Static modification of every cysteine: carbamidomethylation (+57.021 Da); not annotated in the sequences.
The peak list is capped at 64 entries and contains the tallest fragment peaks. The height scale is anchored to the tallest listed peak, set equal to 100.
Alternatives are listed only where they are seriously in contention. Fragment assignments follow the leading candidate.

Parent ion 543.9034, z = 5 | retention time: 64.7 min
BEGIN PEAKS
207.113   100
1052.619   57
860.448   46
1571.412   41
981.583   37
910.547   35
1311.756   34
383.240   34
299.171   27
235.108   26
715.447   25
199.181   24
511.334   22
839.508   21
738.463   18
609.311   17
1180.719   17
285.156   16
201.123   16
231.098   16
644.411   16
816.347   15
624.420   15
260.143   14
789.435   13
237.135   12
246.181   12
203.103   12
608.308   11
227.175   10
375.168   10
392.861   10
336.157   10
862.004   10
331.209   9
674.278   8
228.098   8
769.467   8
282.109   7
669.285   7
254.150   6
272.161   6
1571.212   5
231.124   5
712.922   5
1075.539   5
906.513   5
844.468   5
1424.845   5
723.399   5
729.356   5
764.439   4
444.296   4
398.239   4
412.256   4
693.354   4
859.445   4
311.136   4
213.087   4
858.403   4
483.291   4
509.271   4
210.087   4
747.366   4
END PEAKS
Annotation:
mz,ion
246.181,y2 +VK
383.240,y3 +H
511.334,y4 +K
624.420,y5 +I
738.463,y6 +N
839.508,y7 +T
910.547,y8 +A
981.583,y9 +A
1052.619,y10 +A
1180.719,y11 +K
1311.756,y12 +M
1424.845,y13 +I
712.922,y13 2+
769.467,y14 2+ +L
862.004,y16 2+ +GQ
844.468,y24 3+
272.161,b3 +AIS
254.150,b3-H2O
747.366,b8-H2O
859.445,b17-NH3 2+
285.156,internal-VGQ
299.171,internal-GQL
336.157,internal-SFT
398.239,internal-VGQL
412.256,internal-GQLI
Match: AISFTGSTEVGQLIMKAAATNIKHVK
Est. probability: 0.99
Error: +0.6 ppm
Explained intensity: 43%
Taxon: Schistosoma mansoni
Residues the ladder does not order: A1-I2, F4-V10, G11-Q12, V25-K26

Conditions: Sample origin: Schistosoma mansoni. The sample: material: esophageal fragment; time: adult, 45 days after mouse infection. Enzyme: trypsin.